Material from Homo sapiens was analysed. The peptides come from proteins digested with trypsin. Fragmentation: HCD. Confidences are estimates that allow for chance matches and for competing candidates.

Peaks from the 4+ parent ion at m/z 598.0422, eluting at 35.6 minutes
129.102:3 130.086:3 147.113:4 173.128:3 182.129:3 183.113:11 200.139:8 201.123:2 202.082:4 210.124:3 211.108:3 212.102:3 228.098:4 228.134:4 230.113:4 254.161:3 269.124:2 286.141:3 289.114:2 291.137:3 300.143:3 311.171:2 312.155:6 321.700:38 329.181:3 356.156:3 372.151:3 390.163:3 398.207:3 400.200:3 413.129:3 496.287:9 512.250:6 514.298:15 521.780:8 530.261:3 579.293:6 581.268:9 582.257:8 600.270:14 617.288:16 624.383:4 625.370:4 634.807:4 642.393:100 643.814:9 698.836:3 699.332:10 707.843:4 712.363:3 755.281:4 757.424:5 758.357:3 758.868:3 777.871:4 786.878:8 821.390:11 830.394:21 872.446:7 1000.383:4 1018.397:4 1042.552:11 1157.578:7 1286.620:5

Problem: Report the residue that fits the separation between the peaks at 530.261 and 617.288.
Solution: The gap equals 87.027 and corresponds to serine (S), which has a residue mass of 87.032.

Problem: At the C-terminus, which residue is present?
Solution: Lysine, written K.

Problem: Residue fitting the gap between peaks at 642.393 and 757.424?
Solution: The two peaks differ by 115.031; this matches aspartate (D), residue mass 115.027.

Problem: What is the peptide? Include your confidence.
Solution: QVTSNSLSGTQEDGLDDPRLEK 99%

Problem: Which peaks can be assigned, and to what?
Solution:
129.102  y1-H2O
130.086  y1-NH3
147.113  y1
173.128  int. VT-CO
183.113  int. VT-H2O
200.139  a2
201.123  int. VT
202.082  int. SN
210.124  b2-H2O
211.108  b2-NH3
212.102  int. TQ-H2O
228.134  b2
230.113  int. TQ
254.161  int. PR
286.141  int. DGL
289.114  int. SNS
311.171  b3-H2O
312.155  b3-NH3
321.700  y5 2+
329.181  b3
390.163  int. TSNS
398.207  b4-H2O
496.287  int. PRLE
512.250  b5-H2O
521.780  y9 2+
530.261  b5
579.293  y10 2+
617.288  b6
624.383  y5-H2O
625.370  y5-NH3
634.807  y11-H2O 2+
642.393  y5
643.814  y11 2+
698.836  y12-H2O 2+
699.332  y12-NH3 2+
707.843  y12 2+
712.363  b7-H2O
757.424  y6
777.871  y14-H2O 2+
786.878  y14 2+
821.390  y15-H2O 2+
830.394  y15 2+
872.446  y7
1042.552  y9
1157.578  y10
1286.620  y11